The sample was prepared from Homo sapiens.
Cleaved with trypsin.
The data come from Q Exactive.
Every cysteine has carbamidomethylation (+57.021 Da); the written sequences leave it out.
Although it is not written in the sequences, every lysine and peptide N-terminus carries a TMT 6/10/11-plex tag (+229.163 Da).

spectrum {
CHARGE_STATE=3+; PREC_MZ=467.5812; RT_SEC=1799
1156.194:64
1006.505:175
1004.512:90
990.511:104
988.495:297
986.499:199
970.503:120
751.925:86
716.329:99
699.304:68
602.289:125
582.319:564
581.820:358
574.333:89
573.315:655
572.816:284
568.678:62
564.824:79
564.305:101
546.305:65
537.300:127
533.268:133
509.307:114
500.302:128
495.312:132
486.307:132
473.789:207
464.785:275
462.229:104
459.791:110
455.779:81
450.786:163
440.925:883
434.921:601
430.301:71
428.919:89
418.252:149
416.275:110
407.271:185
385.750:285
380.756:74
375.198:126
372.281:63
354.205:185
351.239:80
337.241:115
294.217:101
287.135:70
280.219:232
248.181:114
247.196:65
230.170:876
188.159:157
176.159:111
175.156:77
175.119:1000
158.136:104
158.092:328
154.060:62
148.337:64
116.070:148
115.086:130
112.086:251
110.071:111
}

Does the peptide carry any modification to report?
Yes, it has phosphorylation on S3.

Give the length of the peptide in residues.
8 amino acid residues.

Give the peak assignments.
* 175.119 = y1+
* 375.198 = y3+
* 462.229 = y4+
* 533.268 = y5+
* 294.217 = b1++
* 351.239 = b2++
* 158.092 = y1-NH3+
* 287.135 = y2-NH3+
* 602.289 = y6-H3PO4+
* 716.329 = y7-H3PO4+
* 385.750 = b3-H3PO4++
* 464.785 = b5-H3PO4++
* 500.302 = b6-H3PO4++
* 564.824 = b7-H3PO4++
* 434.921 = precursor-H3PO4+++
* 112.086 = imm(R-NH3)
* 230.170 = tag ion

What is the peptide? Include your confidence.
KNS(+79.97)ASAER
How sure: 0.99

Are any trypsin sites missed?
The count is 1, after K1.

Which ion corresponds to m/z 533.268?
The identity of the m/z 533.268 peak is y5+: the last 5 residues (ASAER), charge 1+.